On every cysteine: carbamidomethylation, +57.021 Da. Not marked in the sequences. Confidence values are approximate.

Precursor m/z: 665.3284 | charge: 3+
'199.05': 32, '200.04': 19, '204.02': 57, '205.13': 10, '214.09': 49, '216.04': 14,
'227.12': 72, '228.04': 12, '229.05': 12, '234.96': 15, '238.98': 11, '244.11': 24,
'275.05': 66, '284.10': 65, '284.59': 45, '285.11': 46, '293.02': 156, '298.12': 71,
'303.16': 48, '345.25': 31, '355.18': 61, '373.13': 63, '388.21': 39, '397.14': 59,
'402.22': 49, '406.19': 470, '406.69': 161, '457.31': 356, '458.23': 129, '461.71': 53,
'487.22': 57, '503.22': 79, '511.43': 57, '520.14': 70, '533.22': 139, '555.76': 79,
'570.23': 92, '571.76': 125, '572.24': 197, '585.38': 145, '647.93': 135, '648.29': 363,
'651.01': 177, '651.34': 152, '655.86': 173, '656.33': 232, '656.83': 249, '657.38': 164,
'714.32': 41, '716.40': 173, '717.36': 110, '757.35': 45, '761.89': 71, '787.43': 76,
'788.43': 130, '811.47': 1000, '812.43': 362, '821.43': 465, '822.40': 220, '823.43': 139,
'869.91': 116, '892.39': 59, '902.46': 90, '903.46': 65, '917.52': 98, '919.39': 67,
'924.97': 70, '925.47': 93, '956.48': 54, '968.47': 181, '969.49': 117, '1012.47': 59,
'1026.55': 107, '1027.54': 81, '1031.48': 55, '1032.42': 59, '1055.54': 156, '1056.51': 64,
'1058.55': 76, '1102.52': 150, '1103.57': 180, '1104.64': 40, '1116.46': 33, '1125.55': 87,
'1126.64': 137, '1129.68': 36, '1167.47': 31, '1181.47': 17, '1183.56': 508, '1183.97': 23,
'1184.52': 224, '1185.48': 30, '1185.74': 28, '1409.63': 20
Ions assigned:
303.16 → y2
457.31 → y4
585.38 → y5
714.32 → y6
811.47 → y7
406.19 → y7(2+)
1026.55 → y9
373.13 → b3
821.43 → b6
968.47 → b7
1055.54 → b8
1183.56 → b9
1409.63 → b11
902.46 → y15-H2O(2+)
355.18 → b3-H2O
345.25 → a3
458.23 → y4 13C
812.43 → y7 13C
822.40 → b6 13C
969.49 → b7 13C
1027.54 → y9 13C
1056.51 → b8 13C
Best match: (carb)-EISREYFSQPEQPGRK
Assignment confidence: 0.85
Mods: carbamylation on the N-terminus
Matched intensity: 43%
Bond coverage: 9 of 15
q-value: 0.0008
Observed mass: 1992.963 Da
Residues whose order the peaks leave open: E1-S3, R4-Y6, P13-G14, R15-K16

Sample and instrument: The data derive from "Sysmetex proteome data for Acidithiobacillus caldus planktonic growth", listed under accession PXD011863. The biological source of the sample is Acidithiobacillus caldus. Sample details: material: planktonic cells. The digestion used trypsin. Tandem mass spectra were obtained on LTQ Orbitrap Elite. Fragments were measured at unit resolution, so match them within 0.5 m/z.